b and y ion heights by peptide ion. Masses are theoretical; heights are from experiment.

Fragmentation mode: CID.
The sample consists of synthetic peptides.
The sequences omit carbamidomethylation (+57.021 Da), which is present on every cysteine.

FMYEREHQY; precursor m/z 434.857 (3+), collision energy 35
182.081 90 y1
279.116 80 b2
310.140 60 y2
366.675 20 y5(2+)
497.216 40 b7(2+)
512.728 999 y7(2+)
561.245 80 b8(2+)
578.248 350 y8(2+)

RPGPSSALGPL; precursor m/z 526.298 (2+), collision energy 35
229.155 709 y2
254.161 230 b2
286.176 519 y3
383.714 10 b8(2+)
399.260 160 y4
412.225 90 b9(2+)
460.751 629 b10(2+)
470.297 50 y5
495.267 40 b5
557.329 20 y6
582.299 50 b6
653.337 320 b7
741.414 10 y8
766.421 929 b8
798.436 220 y9
823.442 999 b9

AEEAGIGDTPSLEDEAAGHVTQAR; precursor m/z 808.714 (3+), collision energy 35
330.130 20 b3
401.167 20 b4
458.188 20 b5
571.272 90 b6
628.294 20 b7
698.844 20 y13(2+)
742.360 50 y14(2+)
743.321 20 b8
790.887 150 y15(2+)
841.411 130 y16(2+)
844.368 20 b9
898.924 160 y17(2+)
927.435 999 y18(2+)
983.977 130 y19(2+)
1012.488 270 y20(2+)
1039.528 10 y10
1048.006 110 y21(2+)
1112.527 30 y22(2+)

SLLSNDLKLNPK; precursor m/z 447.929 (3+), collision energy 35
201.123 416 b2
314.207 62 b3
356.739 83 y6(2+)
471.293 42 y4
515.282 812 b5
571.332 999 y10(2+)
627.874 42 y11(2+)
630.309 21 b6

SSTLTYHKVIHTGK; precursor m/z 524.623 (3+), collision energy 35
175.071 51 b2
276.119 13 b3
305.182 25 y3
391.748 51 y7(2+)
442.241 51 y4
460.277 25 y8(2+)
490.251 63 b5
509.272 63 b9(2+)
541.809 51 y9(2+)
555.325 63 y5
565.814 25 b10(2+)
592.333 164 y10(2+)
634.343 38 b11(2+)
648.875 202 y11(2+)
654.393 63 y6
699.399 999 y12(2+)
713.378 38 b13(2+)
742.915 114 y13(2+)
790.373 13 b7

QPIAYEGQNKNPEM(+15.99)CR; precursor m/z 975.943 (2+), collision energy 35
708.280 999 y5
771.327 125 y12(2+)
806.846 250 y13(2+)
822.323 624 y6
863.388 375 y14(2+)
911.914 375 y15(2+)
950.418 125 y7
1064.461 125 y8
1129.564 125 b10
1249.541 500 y10
1378.584 125 y11

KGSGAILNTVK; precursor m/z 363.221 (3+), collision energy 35
147.113 50 y1
201.111 50 b5(2+)
231.140 50 y4(2+)
246.181 30 y2
257.653 260 b6(2+)
287.682 649 y5(2+)
314.195 579 b7(2+)
330.177 40 b4
344.224 250 y6(2+)
347.229 60 y3
371.216 20 b8(2+)
401.214 999 b5
421.740 90 b9(2+)
451.769 10 y9(2+)
461.272 719 y4
471.274 100 b10(2+)
480.280 30 y10(2+)
514.298 839 b6
574.356 919 y5
627.382 40 b7
687.440 20 y6

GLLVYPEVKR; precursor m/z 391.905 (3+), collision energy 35
171.113 100 b2
284.197 90 b3
314.692 40 y5(2+)
383.265 50 b4
396.224 30 y6(2+)
445.758 500 y7(2+)
502.300 999 y8(2+)

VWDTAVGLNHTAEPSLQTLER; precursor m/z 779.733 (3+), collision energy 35
286.155 70 b2
304.162 10 y2
401.182 40 b3
417.246 20 y3
472.264 380 y8(2+)
502.230 20 b4
518.293 60 y4
536.785 20 y9(2+)
547.275 10 b10(2+)
573.267 120 b5
597.799 20 b11(2+)
633.317 60 b12(2+)
646.352 70 y5
672.335 120 b6
691.357 40 y12(2+)
697.839 370 b13(2+)
729.357 30 b7
746.365 30 b14(2+)
748.379 130 y13(2+)
759.436 50 y6
804.921 80 y14(2+)
833.431 609 y15(2+)
842.441 30 b8
846.468 80 y7
882.966 579 y16(2+)
910.452 50 b17(2+)
918.484 170 y17(2+)
943.521 410 y8
960.976 30 b18(2+)
969.008 220 y18(2+)
1017.518 270 b19(2+)
1026.521 999 y19(2+)
1072.563 70 y9
1082.039 10 b20(2+)
1119.561 60 y20(2+)
1143.600 30 y10
1265.627 30 b12
1394.670 140 b13

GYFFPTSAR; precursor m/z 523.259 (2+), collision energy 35
175.119 10 y1
221.092 120 b2
266.148 30 y5(2+)
333.188 20 y3
339.682 40 y6(2+)
368.160 410 b3
413.216 260 y7(2+)
434.236 30 y4
515.229 549 b4
531.289 999 y5
612.282 30 b5
678.357 579 y6
713.329 20 b6
800.361 10 b7
825.425 410 y7

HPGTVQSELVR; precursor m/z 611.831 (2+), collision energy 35
235.119 140 b2
274.187 20 y2
387.271 10 y3
543.301 569 y10(2+)
603.346 999 y5
731.405 20 y6
830.473 20 y7
931.521 30 y8
988.542 290 y9
1085.595 40 y10

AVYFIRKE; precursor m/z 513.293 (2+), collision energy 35
171.113 40 b2
276.155 20 y2
334.176 70 b3
346.708 20 y5(2+)
428.240 999 y6(2+)
432.257 70 y3
477.774 90 y7(2+)
481.245 30 b4
545.341 200 y4
692.409 260 y5
750.430 30 b6
855.472 310 y6
878.525 20 b7

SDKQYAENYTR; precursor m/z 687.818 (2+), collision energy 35
276.167 20 y2
331.161 50 b3
439.230 40 y3
459.220 190 b4
522.741 10 y8(2+)
553.273 130 y4
586.788 999 y9(2+)
622.283 90 b5
644.302 50 y10(2+)
682.315 30 y5
753.353 280 y6
822.363 40 b7
916.416 609 y7
936.406 20 b8
1044.474 410 y8
1099.469 20 b9
1200.517 50 b10

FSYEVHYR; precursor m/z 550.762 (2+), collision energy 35
175.119 50 y1
235.108 90 b2
287.658 20 y4(2+)
338.182 360 y2
352.180 10 y5(2+)
398.171 20 b3
433.711 999 y6(2+)
463.706 20 b7(2+)
475.241 619 y3
477.227 450 y7(2+)
527.214 170 b4
574.310 509 y4
626.282 80 b5
703.352 450 y5
763.341 250 b6
866.416 509 y6
926.404 90 b7
953.448 130 y7